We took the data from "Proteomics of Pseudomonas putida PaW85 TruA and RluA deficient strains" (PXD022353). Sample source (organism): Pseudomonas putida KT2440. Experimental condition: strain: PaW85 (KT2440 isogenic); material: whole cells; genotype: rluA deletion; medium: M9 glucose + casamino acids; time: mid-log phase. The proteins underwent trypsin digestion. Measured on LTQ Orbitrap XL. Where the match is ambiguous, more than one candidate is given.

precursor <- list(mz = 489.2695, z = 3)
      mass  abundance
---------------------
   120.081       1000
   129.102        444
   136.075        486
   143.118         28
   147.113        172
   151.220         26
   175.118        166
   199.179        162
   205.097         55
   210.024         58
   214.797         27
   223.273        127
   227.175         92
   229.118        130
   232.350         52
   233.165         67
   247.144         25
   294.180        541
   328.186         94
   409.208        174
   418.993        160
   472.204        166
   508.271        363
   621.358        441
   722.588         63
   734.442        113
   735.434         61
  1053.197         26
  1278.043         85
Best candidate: LFDDAGLLLVDFK
ID confidence: almost certain
Runners-up: nothing close
Elemental formula: C70H108N14O20 | Backbone bonds with an ion: 6 of 12 | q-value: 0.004 | From protein: Phosphoribosylaminoimidazole-succinocarboxamide synthase (purC, Q88NG9) | Protein's organism: Pseudomonas putida
Assigned peaks: 120.081 (imm. F), 129.102 (y1-18), 147.113 (y1), 199.179 (int. LL-28), 227.175 (int. LL), 233.165 (a2), 294.180 (y2), 328.186 (int. LVD), 409.208 (y3), 508.271 (y4), 621.358 (y5), 734.442 (y6)